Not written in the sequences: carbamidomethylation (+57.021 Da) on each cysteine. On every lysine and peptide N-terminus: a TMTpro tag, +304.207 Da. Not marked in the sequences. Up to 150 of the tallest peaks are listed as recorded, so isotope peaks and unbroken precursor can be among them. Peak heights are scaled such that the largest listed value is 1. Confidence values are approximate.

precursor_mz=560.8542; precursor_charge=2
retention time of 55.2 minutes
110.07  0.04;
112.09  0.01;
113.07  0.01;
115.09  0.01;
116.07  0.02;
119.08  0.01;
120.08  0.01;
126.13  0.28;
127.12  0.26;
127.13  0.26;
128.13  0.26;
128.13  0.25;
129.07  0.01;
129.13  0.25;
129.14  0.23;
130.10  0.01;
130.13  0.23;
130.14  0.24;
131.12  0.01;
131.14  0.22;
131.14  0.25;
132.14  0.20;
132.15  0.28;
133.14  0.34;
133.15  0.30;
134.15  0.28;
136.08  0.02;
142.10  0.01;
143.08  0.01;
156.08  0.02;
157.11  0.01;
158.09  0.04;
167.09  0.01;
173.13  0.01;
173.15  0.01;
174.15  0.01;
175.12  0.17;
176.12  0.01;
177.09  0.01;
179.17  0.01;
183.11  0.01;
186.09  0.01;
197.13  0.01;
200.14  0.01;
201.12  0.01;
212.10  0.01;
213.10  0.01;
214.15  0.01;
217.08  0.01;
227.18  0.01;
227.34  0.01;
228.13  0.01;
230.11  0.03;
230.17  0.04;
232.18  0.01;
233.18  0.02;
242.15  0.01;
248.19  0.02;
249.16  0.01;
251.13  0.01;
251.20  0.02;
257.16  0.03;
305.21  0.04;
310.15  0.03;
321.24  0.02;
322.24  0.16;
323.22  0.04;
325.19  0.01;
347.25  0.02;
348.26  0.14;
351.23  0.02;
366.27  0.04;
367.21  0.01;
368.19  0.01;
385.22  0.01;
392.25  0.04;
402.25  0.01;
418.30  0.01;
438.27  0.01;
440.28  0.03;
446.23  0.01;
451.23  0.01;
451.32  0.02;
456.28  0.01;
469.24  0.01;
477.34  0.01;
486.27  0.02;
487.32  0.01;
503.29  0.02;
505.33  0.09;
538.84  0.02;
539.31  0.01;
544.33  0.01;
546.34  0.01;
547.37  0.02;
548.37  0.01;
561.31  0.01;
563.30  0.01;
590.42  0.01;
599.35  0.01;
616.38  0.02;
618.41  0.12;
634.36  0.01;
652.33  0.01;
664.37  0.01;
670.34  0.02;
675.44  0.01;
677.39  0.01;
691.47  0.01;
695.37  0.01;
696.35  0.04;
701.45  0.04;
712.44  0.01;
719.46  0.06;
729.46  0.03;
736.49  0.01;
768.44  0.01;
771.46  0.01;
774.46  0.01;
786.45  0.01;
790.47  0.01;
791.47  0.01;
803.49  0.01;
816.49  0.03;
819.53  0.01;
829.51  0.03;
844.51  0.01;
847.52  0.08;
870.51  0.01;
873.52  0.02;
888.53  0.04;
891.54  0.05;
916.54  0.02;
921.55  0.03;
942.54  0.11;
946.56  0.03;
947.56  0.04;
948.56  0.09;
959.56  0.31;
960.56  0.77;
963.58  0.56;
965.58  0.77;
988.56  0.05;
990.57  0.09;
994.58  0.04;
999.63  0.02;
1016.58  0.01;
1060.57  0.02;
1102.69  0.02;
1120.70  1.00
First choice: SLLTQVR, probability 90%
Formula: C43[13C]7H90N12[15N]2O14
Monoisotopic mass: 1119.6936 Da
Precursor error: +0.2 ppm
Cleavages seen: 6 of 6
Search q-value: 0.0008
Protein match: RCG60860 (Ado, A6JKV8)
Protein positions: 44-50
Species: Rattus norvegicus
Measured neutral mass: 1119.694 Da
Ion assignments:
  175.12 y1
  402.25 y3
  503.29 y4
  616.38 y5
  729.46 y6
  392.25 b1
  505.33 b2
  618.41 b3
  719.46 b4
  847.52 b5
  157.11 y1-H2O
  158.09 y1-NH3
  257.16 y2-NH3
  385.22 y3-NH3
  486.27 y4-NH3
  599.35 y5-NH3
  712.44 y6-NH3
  487.32 b2-H2O
  701.45 b4-H2O
  829.51 b5-H2O
  477.34 a2
  590.42 a3
  691.47 a4
  819.53 a5
  1120.70 parent
  112.09 R-NH3 immonium
  305.21 cleaved tag
  126.13 tag reporter
  127.12 tag reporter
  127.13 tag reporter
  128.13 tag reporter
  128.13 tag reporter
  129.13 tag reporter
  129.14 tag reporter
  130.13 tag reporter
  130.14 tag reporter
  131.14 tag reporter
  131.14 tag reporter
  132.14 tag reporter
  132.15 tag reporter
  133.14 tag reporter
  133.15 tag reporter
  134.15 tag reporter
  176.12 y1 isotope

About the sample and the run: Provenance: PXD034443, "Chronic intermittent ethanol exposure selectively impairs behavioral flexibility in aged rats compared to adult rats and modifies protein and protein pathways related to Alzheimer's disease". Source organism: Rattus norvegicus. Experimental condition: material: hippocampus; time: young adult (8 weeks old at start); tmt mix: ethanol gavage and water gavage rats; fraction: 12. Enzymatic digestion was performed using trypsin. These spectra were measured on Q Exactive HF.